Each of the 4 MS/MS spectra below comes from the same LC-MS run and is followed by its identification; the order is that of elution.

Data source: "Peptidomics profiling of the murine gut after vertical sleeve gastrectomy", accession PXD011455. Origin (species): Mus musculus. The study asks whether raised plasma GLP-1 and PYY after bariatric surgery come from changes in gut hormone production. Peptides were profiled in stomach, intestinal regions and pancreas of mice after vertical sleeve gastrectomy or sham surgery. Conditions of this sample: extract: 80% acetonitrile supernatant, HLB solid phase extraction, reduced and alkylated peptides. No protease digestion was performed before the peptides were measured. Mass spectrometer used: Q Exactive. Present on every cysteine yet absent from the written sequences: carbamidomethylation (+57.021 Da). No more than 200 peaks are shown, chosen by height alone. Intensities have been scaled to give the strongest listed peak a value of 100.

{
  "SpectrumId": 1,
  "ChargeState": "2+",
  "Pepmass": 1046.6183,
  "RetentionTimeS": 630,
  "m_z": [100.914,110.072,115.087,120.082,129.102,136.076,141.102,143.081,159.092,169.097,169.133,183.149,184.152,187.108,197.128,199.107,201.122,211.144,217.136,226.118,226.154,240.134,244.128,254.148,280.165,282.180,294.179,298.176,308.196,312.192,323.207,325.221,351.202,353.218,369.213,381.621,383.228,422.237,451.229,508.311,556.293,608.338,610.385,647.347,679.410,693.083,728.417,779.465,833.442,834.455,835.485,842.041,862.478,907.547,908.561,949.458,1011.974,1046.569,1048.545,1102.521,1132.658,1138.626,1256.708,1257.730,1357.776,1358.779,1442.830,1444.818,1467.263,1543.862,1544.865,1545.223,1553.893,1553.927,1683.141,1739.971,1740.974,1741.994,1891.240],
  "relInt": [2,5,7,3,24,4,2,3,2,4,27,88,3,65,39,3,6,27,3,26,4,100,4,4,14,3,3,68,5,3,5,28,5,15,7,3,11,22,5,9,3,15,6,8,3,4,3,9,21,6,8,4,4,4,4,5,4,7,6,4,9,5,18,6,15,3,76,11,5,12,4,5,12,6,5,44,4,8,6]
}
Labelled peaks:
mz,ion
240.134,b3
1442.830,y14
298.176,internal-PVT
187.108,y2
325.221,a4
422.237,internal-PQPV
833.442,y8
608.338,y6
353.218,b4
280.165,internal-PVT-H2O
1543.862,y15
383.228,y4
508.311,internal-PIPVT
647.347,internal-PQPQPV
115.087,a2
369.213,internal-TPIG
451.229,internal-PQPQ
308.196,internal-PIP
169.097,y2-H2O
1544.865,y15 M+1
312.192,internal-TPI
282.180,internal-API
294.179,internal-PVP
143.081,b2
Leading candidate: AAPIPVTPIGTLKPQPQPVPA
Conf.: 0.90
Protein match: Lipoma-preferred partner homolog (Lpp, Q8BFW7)

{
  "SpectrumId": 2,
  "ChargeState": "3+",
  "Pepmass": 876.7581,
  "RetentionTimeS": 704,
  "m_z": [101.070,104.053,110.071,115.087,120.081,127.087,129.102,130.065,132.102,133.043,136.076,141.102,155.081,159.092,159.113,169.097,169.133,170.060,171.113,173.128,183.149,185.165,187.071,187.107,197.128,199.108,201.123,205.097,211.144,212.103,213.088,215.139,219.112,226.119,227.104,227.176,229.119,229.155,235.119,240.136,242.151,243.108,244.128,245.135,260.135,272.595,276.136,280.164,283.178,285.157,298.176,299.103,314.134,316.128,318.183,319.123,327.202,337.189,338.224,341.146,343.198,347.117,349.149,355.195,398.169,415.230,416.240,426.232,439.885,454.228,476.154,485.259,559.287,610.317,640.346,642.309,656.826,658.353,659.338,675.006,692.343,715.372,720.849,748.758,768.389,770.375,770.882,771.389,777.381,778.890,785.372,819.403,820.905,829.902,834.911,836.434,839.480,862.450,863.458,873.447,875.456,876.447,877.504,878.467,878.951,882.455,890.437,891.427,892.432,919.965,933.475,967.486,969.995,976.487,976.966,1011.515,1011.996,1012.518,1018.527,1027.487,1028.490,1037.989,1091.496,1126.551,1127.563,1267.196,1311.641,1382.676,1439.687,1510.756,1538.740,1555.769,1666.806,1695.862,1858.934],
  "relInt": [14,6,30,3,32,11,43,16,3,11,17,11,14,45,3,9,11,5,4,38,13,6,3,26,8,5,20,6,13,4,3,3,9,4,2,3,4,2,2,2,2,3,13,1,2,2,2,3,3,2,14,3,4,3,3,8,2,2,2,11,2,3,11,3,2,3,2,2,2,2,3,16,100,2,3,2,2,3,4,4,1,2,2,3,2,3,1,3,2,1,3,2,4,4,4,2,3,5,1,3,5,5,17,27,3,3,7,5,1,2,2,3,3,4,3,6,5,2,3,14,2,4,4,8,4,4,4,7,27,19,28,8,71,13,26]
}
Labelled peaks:
mz,ion
1666.806,b15
159.092,imm W
110.071,imm H
1538.740,b14
1439.687,b13
1027.487,b8
133.043,imm C(cam)
1126.551,b9
890.437,b7
1382.676,b12
1011.515,b19^2+
104.053,imm M
1311.641,b11
1127.563,b9 M+1
132.102,y1
243.108,internal-GNA
967.486,b18-NH3^2+
969.995,y18^2+
285.157,internal-VGQ
1028.490,b8 M+1
Leading candidate: MRECISIHVGQAGVQIGNACWEL
Conf.: 0.99

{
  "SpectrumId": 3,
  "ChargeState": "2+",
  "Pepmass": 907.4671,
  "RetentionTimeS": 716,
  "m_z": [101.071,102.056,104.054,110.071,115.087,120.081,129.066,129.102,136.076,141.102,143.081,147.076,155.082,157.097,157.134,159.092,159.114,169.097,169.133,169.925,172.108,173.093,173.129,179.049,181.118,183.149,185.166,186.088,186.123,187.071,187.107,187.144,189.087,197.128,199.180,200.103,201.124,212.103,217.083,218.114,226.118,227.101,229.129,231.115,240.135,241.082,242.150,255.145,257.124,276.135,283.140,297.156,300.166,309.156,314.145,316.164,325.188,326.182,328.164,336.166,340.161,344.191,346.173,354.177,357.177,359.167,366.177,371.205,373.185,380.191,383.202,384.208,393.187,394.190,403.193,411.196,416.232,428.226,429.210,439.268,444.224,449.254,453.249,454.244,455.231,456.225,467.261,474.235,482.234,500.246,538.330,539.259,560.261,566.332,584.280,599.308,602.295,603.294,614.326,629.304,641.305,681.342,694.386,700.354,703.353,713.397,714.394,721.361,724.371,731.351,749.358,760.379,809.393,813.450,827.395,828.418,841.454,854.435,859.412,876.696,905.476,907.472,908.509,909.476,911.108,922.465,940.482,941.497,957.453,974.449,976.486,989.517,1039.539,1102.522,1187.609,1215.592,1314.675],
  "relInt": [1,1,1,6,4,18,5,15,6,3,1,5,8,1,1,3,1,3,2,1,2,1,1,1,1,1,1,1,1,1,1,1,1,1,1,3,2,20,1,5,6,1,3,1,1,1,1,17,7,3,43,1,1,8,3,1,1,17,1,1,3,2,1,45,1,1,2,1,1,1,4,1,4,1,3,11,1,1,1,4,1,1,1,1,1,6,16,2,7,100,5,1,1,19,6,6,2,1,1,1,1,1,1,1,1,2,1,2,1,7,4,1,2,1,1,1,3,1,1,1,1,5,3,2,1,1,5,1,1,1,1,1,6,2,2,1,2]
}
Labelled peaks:
mz,ion
500.246,y7
354.177,internal-PGAGA
283.140,internal-PGAG
212.103,internal-PGG
120.081,imm F
467.261,internal-PGAGAL
411.196,internal-PGGAAG
257.124,internal-GAGA
731.351,b8-H2O
599.308,y8
226.118,internal-PAG
584.280,b7-H2O
218.114,y3
129.066,b2
147.076,y2
749.358,b8
276.135,b3
403.193,y6
200.103,y3-H2O
1314.675,b15
602.295,b7
721.361,a8
474.235,internal-PAGTF
1102.522,b13
1215.592,b14
373.185,b4
828.418,b9-H2O
346.173,y5
242.150,internal-GAL
101.071,a2
444.224,b5
603.294,b7 M+1
316.164,internal-AFP
186.088,internal-GAG
Leading candidate: GAFPAGTFPGAGALVPGGAAGA
Conf.: 0.99

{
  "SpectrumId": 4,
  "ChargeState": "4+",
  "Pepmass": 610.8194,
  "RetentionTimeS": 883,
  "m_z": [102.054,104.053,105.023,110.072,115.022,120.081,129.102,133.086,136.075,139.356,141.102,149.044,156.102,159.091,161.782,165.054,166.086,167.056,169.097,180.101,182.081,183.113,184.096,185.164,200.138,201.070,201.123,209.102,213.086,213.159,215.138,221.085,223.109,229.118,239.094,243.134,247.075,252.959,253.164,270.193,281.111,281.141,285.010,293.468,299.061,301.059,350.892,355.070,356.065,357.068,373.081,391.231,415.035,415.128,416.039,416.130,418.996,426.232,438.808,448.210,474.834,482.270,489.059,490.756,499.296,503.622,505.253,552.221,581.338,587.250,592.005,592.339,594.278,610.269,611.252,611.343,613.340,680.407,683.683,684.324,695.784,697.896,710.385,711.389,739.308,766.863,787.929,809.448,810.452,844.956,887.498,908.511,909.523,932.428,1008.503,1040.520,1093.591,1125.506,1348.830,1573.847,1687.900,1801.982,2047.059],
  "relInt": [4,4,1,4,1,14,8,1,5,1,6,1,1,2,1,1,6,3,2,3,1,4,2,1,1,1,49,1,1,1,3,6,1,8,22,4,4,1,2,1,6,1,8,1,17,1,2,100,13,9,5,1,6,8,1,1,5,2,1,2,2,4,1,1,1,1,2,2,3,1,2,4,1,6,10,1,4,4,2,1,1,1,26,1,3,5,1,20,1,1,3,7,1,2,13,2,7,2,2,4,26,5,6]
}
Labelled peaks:
mz,ion
201.123,a2
710.385,b6
809.448,b7
120.081,imm F
229.118,b2
908.511,b8
166.086,y1
281.111,y2
766.863,y12^2+
1801.982,b15
482.270,internal-LRPD
110.072,imm H
104.053,imm M
102.054,imm E
159.091,imm W
932.428,y7
711.389,b6 M+1
810.452,b7 M+1
909.523,b8 M+1
Leading candidate: DLLRPDVVLETAWRHNIMDF
Conf.: 0.90